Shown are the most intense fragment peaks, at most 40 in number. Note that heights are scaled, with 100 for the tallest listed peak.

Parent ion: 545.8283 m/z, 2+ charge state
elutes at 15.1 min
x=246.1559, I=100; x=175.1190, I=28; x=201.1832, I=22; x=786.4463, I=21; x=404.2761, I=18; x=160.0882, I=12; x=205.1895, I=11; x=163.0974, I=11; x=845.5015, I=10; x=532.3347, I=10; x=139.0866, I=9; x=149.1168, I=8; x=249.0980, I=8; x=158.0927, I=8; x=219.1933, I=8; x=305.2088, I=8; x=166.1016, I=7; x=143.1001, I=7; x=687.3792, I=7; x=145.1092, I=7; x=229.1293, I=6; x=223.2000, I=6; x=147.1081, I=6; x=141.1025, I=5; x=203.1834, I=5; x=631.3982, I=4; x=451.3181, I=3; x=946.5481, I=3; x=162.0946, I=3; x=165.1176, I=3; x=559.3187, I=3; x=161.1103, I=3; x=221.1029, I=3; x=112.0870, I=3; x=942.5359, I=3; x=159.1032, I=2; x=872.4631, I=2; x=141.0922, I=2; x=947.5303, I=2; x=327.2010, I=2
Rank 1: [iTRAQ8plex]-VQVVDAR
Assignment confidence: very strong
Close rivals: -
Matched intensity: 51%
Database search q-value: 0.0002
Order taken from the database: V4-D5
Matched peaks:
y_2+: 246.1559
y_1+: 175.1190
b_1+: 404.2761
b_5+: 845.5015
b_2+: 532.3347
y_1-NH3+: 158.0927
y_6+: 687.3792
y_2-NH3+: 229.1293
b_3+: 631.3982
y_5+: 559.3187
immonium R-NH3: 112.0870
int QVV: 327.2010

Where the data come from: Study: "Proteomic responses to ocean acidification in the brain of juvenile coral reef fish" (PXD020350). The sample analysed here came from Acanthochromis polyacanthus. The sample: material: whole brain; time: juvenile, 5 weeks old; extract: protein, tryptic peptides, SCX fractionated; mixed channels: control and elevated CO2 (short-term, long-term, inter-generational) for sensitive and tolerant parental phenotypes. Protease used: trypsin. Run on Q Exactive HF.